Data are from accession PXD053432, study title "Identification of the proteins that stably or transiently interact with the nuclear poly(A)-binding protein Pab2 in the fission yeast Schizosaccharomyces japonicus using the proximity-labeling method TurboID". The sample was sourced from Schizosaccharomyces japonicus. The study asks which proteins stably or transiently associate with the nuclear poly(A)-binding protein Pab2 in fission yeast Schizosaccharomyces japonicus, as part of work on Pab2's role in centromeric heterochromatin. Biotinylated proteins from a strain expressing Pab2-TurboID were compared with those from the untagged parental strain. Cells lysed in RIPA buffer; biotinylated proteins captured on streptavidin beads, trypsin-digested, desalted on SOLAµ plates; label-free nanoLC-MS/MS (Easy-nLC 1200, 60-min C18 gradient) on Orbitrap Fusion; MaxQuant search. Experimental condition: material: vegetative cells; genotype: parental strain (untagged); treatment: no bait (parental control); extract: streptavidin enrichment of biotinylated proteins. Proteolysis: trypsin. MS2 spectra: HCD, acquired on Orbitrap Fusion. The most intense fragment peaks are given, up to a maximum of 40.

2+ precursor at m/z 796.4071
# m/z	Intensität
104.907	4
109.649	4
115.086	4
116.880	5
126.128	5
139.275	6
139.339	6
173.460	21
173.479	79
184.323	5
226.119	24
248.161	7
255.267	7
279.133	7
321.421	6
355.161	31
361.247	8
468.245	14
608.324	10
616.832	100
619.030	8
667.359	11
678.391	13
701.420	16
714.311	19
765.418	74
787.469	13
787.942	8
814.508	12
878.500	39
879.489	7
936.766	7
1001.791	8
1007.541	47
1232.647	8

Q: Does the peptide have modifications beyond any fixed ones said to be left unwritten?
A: Yes, list cyclisation to pyroglutamate on the N-terminus and oxidation on M10.

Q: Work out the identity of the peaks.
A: y2 248.161, y3 361.247, y6 678.391, y7 765.418, y8 878.500, y9 1007.541, y11 1232.647, y11^2 616.832, y12^2 667.359, b6 714.311, y7-CH4SO 701.420, y8-CH4SO 814.508, y11-NH3^2 608.324, int(PQ) 226.119, int(PQE) 355.161, int(PQEI) 468.245

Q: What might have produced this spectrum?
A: (-17.03)-QFTPQEISAM(+15.99)VLTK
Est. probability: 99%

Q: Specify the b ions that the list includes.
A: b6.

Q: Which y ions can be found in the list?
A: y2, y3, y6, y7, y8, y9, y11 and y12.